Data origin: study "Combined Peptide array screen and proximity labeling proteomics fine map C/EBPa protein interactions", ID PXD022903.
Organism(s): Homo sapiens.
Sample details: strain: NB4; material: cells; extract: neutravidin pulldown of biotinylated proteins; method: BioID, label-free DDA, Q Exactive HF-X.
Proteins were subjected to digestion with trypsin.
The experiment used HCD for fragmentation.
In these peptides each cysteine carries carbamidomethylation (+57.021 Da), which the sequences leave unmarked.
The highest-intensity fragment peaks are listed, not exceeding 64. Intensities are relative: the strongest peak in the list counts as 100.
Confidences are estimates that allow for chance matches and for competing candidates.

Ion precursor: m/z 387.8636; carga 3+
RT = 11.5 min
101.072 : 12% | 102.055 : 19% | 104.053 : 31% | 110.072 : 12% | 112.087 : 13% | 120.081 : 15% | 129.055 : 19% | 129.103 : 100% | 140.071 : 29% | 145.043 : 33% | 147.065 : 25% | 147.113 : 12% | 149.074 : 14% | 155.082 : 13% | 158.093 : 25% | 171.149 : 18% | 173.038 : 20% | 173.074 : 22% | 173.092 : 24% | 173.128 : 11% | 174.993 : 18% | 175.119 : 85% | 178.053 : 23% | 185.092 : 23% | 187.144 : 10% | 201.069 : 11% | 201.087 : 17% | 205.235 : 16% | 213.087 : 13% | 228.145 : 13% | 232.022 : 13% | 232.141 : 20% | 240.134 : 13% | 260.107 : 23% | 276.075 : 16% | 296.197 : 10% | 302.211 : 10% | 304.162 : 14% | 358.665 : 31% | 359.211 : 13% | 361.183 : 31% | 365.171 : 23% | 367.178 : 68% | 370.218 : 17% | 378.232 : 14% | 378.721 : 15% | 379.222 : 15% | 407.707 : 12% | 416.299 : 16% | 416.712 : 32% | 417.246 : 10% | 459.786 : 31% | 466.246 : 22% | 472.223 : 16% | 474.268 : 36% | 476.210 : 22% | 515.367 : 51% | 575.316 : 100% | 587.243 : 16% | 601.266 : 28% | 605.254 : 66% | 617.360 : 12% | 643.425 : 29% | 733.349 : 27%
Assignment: ETVVKEDEGR, 99%
Modified residues: none; Elemental formula: C47H80N14O20; Theoretical neutral mass: 1160.5673 Da; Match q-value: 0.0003; Protein: Tyrosine-protein kinase BAZ1B (BAZ1B, Q9UIG0); Location: 177-186; Observed mass: 1160.569 Da; Residues whose order the peaks leave open: E1-T2
Ions assigned:
y1 175.119
y2 232.141
y3 361.183
y4 476.210
y5 605.254
y6 733.349
y6^2 367.178
y7^2 416.712
y8^2 466.246
y1-17 158.093
y5-18 587.243
y6-17^2 358.665
y7-18^2 407.707
b2-18 213.087
a1 102.055
immonium R-17 112.087